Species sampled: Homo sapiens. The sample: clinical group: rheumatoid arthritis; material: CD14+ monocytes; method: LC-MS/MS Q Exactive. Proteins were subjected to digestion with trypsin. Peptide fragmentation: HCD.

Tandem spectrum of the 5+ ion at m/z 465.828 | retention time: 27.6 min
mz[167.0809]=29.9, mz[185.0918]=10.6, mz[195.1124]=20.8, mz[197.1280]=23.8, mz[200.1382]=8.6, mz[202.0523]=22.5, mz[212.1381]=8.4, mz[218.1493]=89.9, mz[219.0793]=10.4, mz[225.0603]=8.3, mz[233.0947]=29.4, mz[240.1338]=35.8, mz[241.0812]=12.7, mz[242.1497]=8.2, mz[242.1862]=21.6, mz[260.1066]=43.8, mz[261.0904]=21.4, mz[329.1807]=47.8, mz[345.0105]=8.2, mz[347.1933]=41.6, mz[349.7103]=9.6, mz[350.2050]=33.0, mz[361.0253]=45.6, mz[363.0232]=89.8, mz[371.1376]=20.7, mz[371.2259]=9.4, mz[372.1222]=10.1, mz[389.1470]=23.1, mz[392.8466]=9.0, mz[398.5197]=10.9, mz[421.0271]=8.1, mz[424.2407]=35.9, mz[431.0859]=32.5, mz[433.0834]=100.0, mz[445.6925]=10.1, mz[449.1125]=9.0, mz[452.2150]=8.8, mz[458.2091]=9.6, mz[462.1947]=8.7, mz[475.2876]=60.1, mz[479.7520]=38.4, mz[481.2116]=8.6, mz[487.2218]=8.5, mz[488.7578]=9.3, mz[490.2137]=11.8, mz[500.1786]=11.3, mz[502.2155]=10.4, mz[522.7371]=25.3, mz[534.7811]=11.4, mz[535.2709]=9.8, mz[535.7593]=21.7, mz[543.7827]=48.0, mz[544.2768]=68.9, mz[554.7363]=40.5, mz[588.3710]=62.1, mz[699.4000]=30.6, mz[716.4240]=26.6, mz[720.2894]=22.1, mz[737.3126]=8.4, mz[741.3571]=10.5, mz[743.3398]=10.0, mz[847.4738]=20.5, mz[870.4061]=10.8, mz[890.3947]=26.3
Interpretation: AM(ox)KDEEKMEIQEMQLKEAK
Confidence in the match: tentative
Alternative assignments: AM(ox)KDEEKMELQEMQLKEAK [tentative]
Peaks accounted for for the leading candidate: 200.14 y2-H2O; 218.15 y2; 219.08 b2; 233.09 internal-ME-CO; 242.15 internal-IQ; 242.19 internal-LK; 260.11 internal-MQ; 261.09 internal-ME; 329.18 y3-H2O; 347.19 y3; 349.71 y6-H2O++; 350.21 y6-NH3++; 371.14 internal-QEM-H2O; 371.23 internal-LKE; 389.15 internal-QEM; 424.24 y7++; 462.19 b4; 475.29 y4; 479.75 y8-H2O++; 481.21 b8-H2O++; 488.76 y8++; 490.21 b8++; 502.22 internal-KDEE; 543.78 y9-H2O++; 544.28 y9-NH3++; 554.74 b9++; 588.37 y5; 699.40 y6-NH3; 716.42 y6; 720.29 b6; 847.47 y7